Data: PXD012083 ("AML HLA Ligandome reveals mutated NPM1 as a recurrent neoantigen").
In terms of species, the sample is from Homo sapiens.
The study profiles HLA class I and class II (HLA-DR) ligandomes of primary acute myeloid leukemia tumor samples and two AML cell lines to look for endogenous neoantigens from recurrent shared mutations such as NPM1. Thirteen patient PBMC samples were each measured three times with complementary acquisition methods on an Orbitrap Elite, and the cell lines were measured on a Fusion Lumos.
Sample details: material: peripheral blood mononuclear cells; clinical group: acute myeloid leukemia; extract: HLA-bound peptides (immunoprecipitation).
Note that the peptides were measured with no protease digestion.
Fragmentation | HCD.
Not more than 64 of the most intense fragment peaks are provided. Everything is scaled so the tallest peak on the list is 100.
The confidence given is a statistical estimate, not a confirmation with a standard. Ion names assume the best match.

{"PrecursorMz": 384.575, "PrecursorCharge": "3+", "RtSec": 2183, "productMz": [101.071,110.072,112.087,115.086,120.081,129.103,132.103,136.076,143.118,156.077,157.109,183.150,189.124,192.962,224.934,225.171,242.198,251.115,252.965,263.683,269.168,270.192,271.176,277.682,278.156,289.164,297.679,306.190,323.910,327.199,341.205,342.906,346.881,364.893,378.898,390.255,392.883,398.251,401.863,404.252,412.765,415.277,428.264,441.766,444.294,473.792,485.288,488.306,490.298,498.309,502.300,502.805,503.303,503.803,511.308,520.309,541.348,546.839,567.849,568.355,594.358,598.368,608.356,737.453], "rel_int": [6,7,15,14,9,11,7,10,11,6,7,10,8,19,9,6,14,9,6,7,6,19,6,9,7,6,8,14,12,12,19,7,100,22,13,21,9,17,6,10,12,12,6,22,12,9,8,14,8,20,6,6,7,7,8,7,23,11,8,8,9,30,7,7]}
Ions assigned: 132.103 y1 +I | 189.124 y2 +G | 444.294 y4 +VR | 541.348 y5 +P | 271.176 y5^2 | 598.368 y6 +G | 441.766 y8^2 +QR | 498.309 y9^2 +I | 270.192 b2 +RI | 398.251 b3 +Q | 277.682 b4^2 +R | 306.190 b5^2 +G | 404.252 b7^2 +PV | 737.453 y7-17 | 269.168 b4-17^2 | 297.679 b5-17^2 | 473.792 b8-17^2 | 502.300 b9-17^2 | 242.198 a2 | 378.898 precursor-17^3 | 101.071 imm(Q) | 112.087 imm(R-17) | 502.805 b9-17^2+i | 503.303 b9-17^2+2i | 503.803 b9-17^2+3i
Putative peptide: RIQRGPVRGI - 0.99
Mods: none
Theoretical neutral mass: 1150.7047 Da
Intensity explained: 38%
Protein's organism: Homo sapiens
Neutral mass: 1150.703 Da